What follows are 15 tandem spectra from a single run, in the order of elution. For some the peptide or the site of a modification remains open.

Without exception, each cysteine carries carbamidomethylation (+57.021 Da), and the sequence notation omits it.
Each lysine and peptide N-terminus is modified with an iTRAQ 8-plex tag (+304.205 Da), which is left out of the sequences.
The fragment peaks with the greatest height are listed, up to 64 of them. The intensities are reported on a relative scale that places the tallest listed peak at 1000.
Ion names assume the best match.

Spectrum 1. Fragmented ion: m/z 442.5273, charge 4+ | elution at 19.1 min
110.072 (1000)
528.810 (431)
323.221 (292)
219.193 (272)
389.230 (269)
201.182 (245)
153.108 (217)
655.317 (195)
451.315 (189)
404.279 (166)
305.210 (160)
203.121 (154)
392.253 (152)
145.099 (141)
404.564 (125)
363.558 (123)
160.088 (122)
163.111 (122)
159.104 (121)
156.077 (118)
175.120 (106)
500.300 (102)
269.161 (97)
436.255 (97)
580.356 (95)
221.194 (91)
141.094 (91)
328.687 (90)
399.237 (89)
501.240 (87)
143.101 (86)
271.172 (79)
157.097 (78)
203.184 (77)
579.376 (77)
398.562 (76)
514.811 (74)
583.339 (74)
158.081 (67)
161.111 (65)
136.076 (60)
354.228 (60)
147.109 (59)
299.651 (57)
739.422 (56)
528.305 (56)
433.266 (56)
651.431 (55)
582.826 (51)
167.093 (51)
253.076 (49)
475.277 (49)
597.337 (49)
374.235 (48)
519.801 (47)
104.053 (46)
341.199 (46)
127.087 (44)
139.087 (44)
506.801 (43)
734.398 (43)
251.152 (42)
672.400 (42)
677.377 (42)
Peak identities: 451.315 y1 | 580.356 y2 | 404.279 b1 | 271.172 b2^2 | 328.687 b3^2 | 363.558 b4^3 | 110.072 Imm-H | 305.210 whole tag
Candidate: VHDKVEK
Conf.: very likely, 90%
Elemental formula: C58[13C]21H135N20[15N]3O21
Observed mass: 1766.080 Da

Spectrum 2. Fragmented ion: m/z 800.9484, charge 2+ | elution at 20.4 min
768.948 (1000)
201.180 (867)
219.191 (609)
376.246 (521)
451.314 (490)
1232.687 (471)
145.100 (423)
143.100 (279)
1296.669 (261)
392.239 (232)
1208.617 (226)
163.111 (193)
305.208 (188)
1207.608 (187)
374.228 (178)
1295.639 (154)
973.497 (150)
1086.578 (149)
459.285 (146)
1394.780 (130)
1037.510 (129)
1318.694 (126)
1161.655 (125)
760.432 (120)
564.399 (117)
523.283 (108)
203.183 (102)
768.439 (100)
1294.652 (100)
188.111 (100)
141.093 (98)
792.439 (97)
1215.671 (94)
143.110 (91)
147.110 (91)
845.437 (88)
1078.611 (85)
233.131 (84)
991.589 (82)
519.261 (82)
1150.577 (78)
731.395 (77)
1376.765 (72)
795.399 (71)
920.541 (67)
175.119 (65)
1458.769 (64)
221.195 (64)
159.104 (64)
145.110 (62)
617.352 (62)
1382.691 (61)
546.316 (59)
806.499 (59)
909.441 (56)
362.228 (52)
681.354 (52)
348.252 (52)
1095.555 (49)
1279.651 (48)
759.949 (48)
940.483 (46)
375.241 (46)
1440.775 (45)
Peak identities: 451.314 y1 | 564.399 y2 | 806.499 y4 | 920.541 y5 | 991.589 y6 | 1078.611 y7 | 376.246 b1 | 523.283 b2 | 681.354 b4 | 795.399 b5 | 909.441 b6 | 1037.510 b7 | 1150.577 b8 | 1161.655 y8-CH4SO | 1208.617 y8-NH3 | 459.285 b2-CH4SO | 546.316 b3-CH4SO | 617.352 b4-CH4SO | 731.395 b5-CH4SO | 845.437 b6-CH4SO | 973.497 b7-CH4SO | 1086.578 b8-CH4SO | 348.252 a1 | 768.948 p-CH4SO^2 | 792.439 p-NH3^2
Candidate: AM(ox)SANNQLK
Conf.: near certain, 99%
Elemental formula: C53[13C]14H117N19[15N]2O21S
Observed mass: 1599.882 Da

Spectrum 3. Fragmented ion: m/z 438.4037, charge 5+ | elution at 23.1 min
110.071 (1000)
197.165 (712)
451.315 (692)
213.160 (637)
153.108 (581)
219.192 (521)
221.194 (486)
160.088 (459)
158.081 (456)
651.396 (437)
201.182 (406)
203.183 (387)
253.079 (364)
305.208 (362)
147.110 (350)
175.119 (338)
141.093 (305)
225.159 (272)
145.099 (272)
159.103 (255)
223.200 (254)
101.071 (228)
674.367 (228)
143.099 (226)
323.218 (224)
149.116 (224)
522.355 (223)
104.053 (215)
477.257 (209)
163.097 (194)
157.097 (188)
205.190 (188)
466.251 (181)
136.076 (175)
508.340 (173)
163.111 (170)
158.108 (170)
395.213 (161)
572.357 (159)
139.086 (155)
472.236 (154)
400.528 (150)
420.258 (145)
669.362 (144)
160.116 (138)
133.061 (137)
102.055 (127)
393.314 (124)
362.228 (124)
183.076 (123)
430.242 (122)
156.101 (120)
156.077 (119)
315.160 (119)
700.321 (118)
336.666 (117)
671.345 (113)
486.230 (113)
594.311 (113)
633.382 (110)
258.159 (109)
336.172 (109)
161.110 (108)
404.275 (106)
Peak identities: 175.119 y1 | 362.228 b1 | 477.257 b2 | 671.345 b4 | 336.172 b4^2 | 486.230 b6^2 | 400.528 b8^3 | 700.321 b10^2 | 101.071 Imm-Q | 102.055 Imm-E | 104.053 Imm-M | 110.071 Imm-H | 136.076 Imm-Y | 305.208 whole tag
Candidate: GDHGYHLDAEM(ox)QAHMR
Conf.: toss-up, 60%
Not ruled out: GDHGYHLDAEMQAHM(ox)R - long shot, 30%
Observed mass: 2186.982 Da

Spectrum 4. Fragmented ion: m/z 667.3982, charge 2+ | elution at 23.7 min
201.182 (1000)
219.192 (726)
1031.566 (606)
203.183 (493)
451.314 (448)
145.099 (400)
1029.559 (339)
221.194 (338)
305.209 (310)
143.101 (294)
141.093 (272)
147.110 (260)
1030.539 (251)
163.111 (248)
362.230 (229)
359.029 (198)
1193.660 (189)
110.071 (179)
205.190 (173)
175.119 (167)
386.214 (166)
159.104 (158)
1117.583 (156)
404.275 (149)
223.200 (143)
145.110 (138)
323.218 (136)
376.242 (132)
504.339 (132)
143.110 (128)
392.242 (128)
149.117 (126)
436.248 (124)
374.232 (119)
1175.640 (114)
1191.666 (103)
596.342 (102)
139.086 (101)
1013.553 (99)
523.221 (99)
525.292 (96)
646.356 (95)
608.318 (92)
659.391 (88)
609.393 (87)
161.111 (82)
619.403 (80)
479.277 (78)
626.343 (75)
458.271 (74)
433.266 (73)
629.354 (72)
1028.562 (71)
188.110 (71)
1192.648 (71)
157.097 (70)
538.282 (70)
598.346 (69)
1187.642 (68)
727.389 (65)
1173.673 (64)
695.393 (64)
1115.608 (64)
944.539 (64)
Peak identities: 451.314 y1 | 362.230 b1 | 525.292 b2 | 695.393 b4 | 305.209 whole tag
Candidate: GYAVSTK
Conf.: likely, 75%
Observed mass: 1332.782 Da

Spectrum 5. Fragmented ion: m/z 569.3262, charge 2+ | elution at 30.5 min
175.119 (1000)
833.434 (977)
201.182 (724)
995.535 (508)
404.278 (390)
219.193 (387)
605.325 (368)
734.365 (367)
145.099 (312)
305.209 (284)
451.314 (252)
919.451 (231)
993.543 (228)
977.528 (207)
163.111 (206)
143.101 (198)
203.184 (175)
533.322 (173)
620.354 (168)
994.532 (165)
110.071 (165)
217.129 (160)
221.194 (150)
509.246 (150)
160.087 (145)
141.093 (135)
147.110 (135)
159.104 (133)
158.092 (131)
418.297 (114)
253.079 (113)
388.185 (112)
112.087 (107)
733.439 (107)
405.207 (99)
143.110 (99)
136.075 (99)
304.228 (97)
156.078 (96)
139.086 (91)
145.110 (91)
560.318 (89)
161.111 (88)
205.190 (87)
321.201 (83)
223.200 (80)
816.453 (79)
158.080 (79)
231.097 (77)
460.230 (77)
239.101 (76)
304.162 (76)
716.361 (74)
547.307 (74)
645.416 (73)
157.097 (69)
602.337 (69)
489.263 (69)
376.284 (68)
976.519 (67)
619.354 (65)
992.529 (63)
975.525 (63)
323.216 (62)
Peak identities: 175.119 y1 | 304.162 y2 | 405.207 y3 | 605.325 y5 | 734.365 y6 | 404.278 b1 | 533.322 b2 | 620.354 b3 | 733.439 b4 | 158.092 y1-NH3 | 388.185 y3-NH3 | 716.361 y6-H2O | 602.337 b3-H2O | 376.284 a1 | 560.318 p-H2O^2 | 112.087 Imm-R-NH3
Candidate: VESLTER
Conf.: very likely, 90%
Elemental formula: C41[13C]7H84N13[15N]O17
Observed mass: 1136.638 Da

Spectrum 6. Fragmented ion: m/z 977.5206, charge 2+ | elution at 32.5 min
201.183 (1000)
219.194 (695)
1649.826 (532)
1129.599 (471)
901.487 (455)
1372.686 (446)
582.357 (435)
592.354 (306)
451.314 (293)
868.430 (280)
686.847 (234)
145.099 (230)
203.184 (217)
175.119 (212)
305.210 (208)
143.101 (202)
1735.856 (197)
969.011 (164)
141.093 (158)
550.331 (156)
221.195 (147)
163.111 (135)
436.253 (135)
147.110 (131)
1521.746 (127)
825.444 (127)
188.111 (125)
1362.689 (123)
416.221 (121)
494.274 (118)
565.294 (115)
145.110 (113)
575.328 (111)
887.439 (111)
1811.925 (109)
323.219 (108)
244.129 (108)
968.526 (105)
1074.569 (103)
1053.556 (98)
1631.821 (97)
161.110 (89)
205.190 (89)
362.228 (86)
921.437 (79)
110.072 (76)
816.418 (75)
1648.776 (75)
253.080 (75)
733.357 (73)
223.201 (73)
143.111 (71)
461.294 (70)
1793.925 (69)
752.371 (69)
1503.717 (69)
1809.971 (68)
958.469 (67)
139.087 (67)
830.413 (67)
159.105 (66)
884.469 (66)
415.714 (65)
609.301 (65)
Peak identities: 451.314 y1 | 582.357 y2 | 825.444 y4 | 1053.556 y6 | 1362.689 y9 | 436.253 b1 | 592.354 b2 | 901.487 b5 | 1129.599 b7 | 1372.686 b9 | 686.847 b9^2 | 1503.717 b10 | 752.371 b10^2 | 575.328 b2-NH3 | 969.011 p-NH3^2
Candidate: MRPPDIDQDMK
Conf.: near certain, 99%
Elemental formula: C69[13C]14H140N22[15N]2O25S2
Observed mass: 1953.027 Da

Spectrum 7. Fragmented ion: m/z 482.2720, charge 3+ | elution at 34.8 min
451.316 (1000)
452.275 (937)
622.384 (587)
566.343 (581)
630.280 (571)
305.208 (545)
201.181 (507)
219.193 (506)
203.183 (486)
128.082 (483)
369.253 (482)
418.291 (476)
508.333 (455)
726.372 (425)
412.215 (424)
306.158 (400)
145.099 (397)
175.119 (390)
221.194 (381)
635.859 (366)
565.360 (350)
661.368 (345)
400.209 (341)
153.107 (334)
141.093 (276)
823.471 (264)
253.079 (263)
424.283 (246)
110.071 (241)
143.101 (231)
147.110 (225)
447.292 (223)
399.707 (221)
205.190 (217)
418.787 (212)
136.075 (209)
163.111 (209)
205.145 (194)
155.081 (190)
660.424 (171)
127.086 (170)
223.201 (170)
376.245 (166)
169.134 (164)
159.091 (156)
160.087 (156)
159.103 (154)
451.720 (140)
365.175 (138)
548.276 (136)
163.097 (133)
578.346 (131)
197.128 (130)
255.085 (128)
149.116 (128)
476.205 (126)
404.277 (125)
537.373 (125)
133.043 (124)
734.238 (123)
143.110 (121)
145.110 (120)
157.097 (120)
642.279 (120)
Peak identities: 451.316 y1 | 566.343 y2 | 726.372 y3 | 412.215 y4^2 | 452.275 b1 | 565.360 b2 | 622.384 b3 | 424.283 a1 | 537.373 a2 | 133.043 Imm-C(cam)
Candidate: FLGPCDK
Conf.: very likely, 95%
Elemental formula: C51[13C]14H105N15[15N]2O17S
Observed mass: 1443.794 Da

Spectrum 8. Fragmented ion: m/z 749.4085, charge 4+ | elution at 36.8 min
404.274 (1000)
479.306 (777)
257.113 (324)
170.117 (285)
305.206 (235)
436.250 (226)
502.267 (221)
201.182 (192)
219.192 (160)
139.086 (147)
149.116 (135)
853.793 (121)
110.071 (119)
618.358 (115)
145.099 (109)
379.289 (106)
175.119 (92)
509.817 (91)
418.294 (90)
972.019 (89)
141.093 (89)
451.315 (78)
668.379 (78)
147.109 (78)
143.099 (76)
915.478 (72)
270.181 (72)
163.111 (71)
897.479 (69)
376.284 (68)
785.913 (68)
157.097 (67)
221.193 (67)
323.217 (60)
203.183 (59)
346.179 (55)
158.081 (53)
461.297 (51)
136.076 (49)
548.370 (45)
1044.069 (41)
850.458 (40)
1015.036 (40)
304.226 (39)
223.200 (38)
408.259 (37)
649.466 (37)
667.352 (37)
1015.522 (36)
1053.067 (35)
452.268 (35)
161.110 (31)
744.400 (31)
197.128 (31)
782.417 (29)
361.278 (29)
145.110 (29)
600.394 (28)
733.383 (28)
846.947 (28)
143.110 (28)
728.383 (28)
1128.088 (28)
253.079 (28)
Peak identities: 175.119 y1 | 618.358 y6 | 733.383 y7 | 502.267 y9^2 | 785.913 y14^2 | 668.379 y15^3 | 853.793 y21^3 | 436.250 b1 | 728.383 y13-H2O^2 | 408.259 a1
Candidate: MPSGSLDKPLIEDNRDGTVSVR
Conf.: very likely, 90%
Elemental formula: C113[13C]14H216N36[15N]2O42S
Observed mass: 2993.605 Da

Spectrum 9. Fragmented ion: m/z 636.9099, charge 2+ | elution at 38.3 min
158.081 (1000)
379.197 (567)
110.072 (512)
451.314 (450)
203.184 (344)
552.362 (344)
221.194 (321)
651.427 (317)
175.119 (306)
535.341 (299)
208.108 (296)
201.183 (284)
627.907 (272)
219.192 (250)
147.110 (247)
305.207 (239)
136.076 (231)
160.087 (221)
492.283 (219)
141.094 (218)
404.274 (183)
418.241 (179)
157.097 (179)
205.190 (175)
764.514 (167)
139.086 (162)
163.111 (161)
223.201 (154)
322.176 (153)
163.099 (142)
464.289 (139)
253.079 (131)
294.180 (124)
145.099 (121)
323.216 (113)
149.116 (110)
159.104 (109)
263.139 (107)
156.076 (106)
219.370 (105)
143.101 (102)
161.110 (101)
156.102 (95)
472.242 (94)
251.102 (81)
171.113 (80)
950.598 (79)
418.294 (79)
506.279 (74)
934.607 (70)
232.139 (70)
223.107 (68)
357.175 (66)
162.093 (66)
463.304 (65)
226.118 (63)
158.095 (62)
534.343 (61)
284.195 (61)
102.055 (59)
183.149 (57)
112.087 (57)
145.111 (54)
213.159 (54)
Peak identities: no assignments
Candidate: unidentified
Observed mass: 1271.805 Da

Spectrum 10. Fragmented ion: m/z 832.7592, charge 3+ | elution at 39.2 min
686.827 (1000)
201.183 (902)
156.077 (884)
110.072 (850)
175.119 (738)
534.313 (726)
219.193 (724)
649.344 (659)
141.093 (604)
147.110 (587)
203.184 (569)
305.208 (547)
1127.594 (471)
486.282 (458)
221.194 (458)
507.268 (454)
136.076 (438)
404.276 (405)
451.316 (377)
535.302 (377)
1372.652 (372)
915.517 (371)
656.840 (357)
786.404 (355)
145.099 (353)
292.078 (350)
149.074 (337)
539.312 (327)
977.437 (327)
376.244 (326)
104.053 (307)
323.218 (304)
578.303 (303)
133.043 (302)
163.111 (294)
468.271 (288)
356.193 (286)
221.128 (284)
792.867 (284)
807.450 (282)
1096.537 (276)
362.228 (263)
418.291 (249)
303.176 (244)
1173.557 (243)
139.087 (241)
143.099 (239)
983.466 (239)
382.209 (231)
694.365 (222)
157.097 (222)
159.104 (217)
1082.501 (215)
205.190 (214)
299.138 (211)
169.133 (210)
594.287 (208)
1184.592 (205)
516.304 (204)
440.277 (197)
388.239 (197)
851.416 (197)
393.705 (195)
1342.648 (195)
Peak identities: 175.119 y1 | 1184.592 y10 | 362.228 b1 | 535.302 b4^2 | 656.840 b6^2 | 786.404 y7-NH3 | 393.705 y7-NH3^2 | 133.043 Imm-C(cam)
Candidate: GCKDQDFSFSLTTPER
Conf.: toss-up, 60%
Observed mass: 2495.256 Da
Likely also present: GSASSICDASGDCACLAGFAGR/3 at m/z 832.04, with 303.176 y3 | 507.268 y5 | 578.303 y6 | 694.365 b5 | 807.450 b6 | 851.416 y8 | 1082.501 b8

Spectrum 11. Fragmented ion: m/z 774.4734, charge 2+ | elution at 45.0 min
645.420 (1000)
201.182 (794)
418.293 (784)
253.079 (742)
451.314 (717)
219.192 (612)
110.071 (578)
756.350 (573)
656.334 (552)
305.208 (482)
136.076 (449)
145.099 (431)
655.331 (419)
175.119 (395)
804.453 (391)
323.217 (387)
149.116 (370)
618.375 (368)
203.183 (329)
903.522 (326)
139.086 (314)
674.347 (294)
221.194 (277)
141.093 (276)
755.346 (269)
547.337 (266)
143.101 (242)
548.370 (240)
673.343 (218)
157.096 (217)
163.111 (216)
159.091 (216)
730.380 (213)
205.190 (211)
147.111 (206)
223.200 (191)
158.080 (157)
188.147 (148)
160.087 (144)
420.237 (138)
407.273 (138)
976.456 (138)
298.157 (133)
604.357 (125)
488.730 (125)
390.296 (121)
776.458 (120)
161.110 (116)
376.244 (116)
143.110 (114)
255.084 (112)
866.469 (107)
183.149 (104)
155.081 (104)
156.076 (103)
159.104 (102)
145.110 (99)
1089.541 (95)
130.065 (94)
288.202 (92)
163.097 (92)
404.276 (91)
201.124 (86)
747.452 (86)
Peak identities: 451.314 y1 | 548.370 y2 | 645.420 y3 | 418.293 b1 | 547.337 b2 | 618.375 b3 | 804.453 b4 | 903.522 b5 | 390.296 a1 | 776.458 a4 | 159.091 Imm-W
Candidate: IEAWVPPK
Conf.: very likely, 90%
Elemental formula: C60[13C]14H118N16[15N]2O17
Observed mass: 1546.932 Da

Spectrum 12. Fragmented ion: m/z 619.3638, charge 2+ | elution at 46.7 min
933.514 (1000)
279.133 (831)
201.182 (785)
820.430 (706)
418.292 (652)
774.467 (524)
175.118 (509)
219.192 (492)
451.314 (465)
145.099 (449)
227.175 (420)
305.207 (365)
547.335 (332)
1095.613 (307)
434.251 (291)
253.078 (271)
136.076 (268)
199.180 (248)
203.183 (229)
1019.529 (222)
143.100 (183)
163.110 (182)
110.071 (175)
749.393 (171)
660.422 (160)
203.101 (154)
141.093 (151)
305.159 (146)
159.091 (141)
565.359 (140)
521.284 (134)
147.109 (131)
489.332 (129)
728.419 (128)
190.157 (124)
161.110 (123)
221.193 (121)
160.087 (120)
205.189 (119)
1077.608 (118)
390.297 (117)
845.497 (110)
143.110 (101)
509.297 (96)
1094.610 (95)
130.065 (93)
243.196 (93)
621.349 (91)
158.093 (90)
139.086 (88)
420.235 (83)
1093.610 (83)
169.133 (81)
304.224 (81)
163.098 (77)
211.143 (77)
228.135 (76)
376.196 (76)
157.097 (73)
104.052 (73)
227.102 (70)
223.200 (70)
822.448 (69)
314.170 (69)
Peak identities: 175.118 y1 | 521.284 y5 | 749.393 y7 | 820.430 y8 | 418.292 b1 | 489.332 b2 | 774.467 b5 | 845.497 b6 | 158.093 y1-NH3 | 305.159 y2-NH3 | 376.196 y3-NH3 | 390.297 a1 | 228.135 int. VGA
Candidate: LAEVGAAFR
Conf.: likely, 80%
Observed mass: 1236.713 Da

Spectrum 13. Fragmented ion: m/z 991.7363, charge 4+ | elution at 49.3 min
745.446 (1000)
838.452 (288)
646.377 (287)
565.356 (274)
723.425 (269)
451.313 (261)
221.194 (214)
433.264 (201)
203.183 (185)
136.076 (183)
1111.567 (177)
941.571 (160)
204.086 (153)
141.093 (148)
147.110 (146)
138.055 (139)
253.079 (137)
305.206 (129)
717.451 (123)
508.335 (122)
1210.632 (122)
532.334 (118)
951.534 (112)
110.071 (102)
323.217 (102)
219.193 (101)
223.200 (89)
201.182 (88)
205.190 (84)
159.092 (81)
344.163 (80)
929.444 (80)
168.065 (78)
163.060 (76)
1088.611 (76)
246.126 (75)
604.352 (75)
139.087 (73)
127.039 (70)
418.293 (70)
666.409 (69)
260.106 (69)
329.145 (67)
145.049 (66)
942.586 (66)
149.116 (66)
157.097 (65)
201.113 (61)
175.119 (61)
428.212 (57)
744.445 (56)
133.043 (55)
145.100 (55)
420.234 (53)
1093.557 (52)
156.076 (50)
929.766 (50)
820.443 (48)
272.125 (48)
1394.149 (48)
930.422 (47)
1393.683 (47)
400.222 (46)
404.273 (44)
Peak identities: 451.313 y1 | 508.335 y2 | 565.356 y3 | 666.409 y4 | 723.425 y5 | 838.452 y6 | 951.534 y7 | 1111.567 y8 | 1210.632 y9 | 433.264 b1 | 532.334 b2 | 646.377 b3 | 745.446 b4 | 941.571 b6 | 820.443 y6-H2O | 1093.557 y8-H2O | 717.451 a4 | 157.097 int. VG | 260.106 int. VC | 329.145 int. VGDG | 344.163 int. PVM(ox) | 133.043 Imm-C(cam) | 136.076 Imm-Y
Candidate: QVNVPVM(ox)TNNDCDSVYGIVGDGVVCIDGTGGK
Conf.: very likely, 90%
Elemental formula: C152[13C]14H271N45[15N]2O58S3
Observed mass: 3962.916 Da

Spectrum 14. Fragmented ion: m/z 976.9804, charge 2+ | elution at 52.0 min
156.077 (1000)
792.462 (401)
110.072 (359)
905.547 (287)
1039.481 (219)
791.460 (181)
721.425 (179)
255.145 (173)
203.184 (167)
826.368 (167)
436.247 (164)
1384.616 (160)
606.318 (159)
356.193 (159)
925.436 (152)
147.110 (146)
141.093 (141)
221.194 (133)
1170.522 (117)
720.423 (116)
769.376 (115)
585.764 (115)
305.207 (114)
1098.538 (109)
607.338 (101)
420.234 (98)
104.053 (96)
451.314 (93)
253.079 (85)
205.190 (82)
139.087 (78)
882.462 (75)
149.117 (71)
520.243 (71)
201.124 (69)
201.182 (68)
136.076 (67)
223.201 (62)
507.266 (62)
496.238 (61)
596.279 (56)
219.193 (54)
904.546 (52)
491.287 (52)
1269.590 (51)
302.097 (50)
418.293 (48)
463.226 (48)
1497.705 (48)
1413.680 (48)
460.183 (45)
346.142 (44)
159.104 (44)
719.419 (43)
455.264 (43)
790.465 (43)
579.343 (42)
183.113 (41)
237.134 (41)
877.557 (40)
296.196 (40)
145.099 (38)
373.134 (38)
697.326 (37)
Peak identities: no assignments
Candidate: no reliable match
Observed mass: 1951.946 Da

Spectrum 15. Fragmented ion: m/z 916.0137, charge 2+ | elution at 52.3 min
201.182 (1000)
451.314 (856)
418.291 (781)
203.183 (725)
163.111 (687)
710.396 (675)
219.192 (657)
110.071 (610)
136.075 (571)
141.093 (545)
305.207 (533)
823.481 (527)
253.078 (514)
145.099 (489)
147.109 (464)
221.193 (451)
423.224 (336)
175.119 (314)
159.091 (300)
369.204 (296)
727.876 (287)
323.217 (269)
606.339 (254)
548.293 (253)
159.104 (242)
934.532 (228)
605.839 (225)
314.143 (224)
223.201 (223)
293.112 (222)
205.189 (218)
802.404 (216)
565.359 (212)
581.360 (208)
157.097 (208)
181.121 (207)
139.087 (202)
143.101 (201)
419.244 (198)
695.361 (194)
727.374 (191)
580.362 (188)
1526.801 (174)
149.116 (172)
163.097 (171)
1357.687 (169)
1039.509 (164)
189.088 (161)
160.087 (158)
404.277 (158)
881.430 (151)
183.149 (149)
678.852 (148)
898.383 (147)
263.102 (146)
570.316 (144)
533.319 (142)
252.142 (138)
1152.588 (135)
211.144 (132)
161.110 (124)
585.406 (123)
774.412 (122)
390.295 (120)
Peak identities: 451.314 y1 | 548.293 b2 | 695.361 b3 | 881.430 b4 | 1039.509 b6 | 1152.588 b7 | 159.091 Imm-W | 305.207 whole tag
Candidate: NEFWSALVEK
Conf.: very likely, 90%
Elemental formula: C71[13C]14H131N19[15N]2O23
Observed mass: 1830.013 Da

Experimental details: The sample derives from Penaeus vannamei. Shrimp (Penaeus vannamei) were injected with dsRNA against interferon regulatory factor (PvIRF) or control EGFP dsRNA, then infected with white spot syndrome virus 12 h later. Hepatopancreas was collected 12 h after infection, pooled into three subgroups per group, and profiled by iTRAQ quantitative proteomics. Conditions of this sample: material: hepatopancreas; treatment: white spot syndrome virus infection; time: 12 h post infection. Digest: trypsin. Instrument = Q Exactive HF.